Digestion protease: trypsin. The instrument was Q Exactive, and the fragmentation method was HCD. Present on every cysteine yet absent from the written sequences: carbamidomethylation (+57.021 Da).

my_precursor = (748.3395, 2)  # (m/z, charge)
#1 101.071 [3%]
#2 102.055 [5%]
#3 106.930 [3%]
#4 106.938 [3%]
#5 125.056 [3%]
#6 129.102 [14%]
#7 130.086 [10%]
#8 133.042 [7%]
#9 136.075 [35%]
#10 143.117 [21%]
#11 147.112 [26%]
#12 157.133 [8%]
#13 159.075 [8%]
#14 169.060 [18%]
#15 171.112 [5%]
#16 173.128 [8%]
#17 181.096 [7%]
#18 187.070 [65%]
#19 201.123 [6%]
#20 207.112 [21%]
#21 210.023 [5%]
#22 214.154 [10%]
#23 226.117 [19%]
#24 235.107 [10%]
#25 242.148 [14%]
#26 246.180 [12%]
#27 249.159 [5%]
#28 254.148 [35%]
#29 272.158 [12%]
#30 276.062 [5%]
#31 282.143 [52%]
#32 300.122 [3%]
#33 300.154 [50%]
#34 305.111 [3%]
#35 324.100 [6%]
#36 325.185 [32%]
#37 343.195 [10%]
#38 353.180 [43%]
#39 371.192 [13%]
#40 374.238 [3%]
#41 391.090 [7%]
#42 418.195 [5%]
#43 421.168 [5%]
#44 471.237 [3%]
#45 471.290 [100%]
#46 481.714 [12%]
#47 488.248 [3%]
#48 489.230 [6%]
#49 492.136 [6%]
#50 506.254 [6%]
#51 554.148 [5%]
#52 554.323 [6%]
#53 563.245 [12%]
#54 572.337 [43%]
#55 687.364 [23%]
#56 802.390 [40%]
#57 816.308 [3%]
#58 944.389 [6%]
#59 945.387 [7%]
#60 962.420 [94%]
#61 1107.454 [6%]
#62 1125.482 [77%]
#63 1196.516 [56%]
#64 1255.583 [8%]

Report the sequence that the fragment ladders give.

Precursor m/z 748.3395 at 2+ works out to 1494.664 Da neutral mass.

y series, read from the C-terminus, starting from water plus a proton (19.018):
y1 147.112: +128.094 = K
y2 246.180: +99.068 = V
y3 374.238: +128.058 = Q
y4 471.290: +97.052 = P
y5 572.337: +101.047 = T
y6 687.364: +115.027 = D
y7 802.390: +115.026 = D
y8 962.420: +160.030 = C(+57.02)
y9 1125.482: +163.062 = Y
y10 1196.516: +71.034 = A
MH+ exceeds the last y ion by 299.16, corresponding to possibly L/I + W

Series: b; read from: N-terminus; start: a proton (1.007):
b(n) 187.070: +186.063 = possibly W, or A + D, or E + G
b(n) 300.154: +113.084 = L/I
b(n) 371.192: +71.038 = A

Putting the steps together: (186.063 Da)LAYCDDTPQVK. This is not a full sequence. Mass does not tell L from I, so L stands for either.

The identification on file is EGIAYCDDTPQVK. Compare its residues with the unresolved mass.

The gap of 186.063 is EG, calculated 186.064.
Peptide mass: 1494.666 Da (calculated).

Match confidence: almost certain, 99%
Fragment matches: [(471.29, "y4"), (962.42, "y8"), (1125.48, "y9"), (187.07, "b2"), (1196.52, "y10"), (282.14, "b3-H2O"), (300.15, "b3"), (353.18, "b4-H2O"), (572.34, "y5"), (802.39, "y7"), (136.08, "Imm-Y"), (325.19, "int(PQV)"), (147.11, "y1"), (687.36, "y6"), (207.11, "int(AY-CO)"), (143.12, "int(GI-CO)"), (226.12, "int(PQ)"), (169.06, "b2-H2O"), (129.10, "y1-H2O"), (242.15, "int(GIA)"), (371.19, "b4"), (272.16, "a3"), (563.25, "y9++"), (246.18, "y2"), (481.71, "y8++"), (343.20, "a4"), (130.09, "y1-NH3"), (235.11, "int(AY)"), (159.08, "a2"), (133.04, "Imm-C(cam)"), (391.09, "int(CDD)"), (945.39, "y8-NH3"), (324.10, "int(YC)"), (554.32, "y5-H2O"), (492.14, "int(CDDT)"), (102.06, "a1"), (171.11, "int(GI)"), (276.06, "int(CD)"), (374.24, "y3"), (101.07, "Imm-Q")]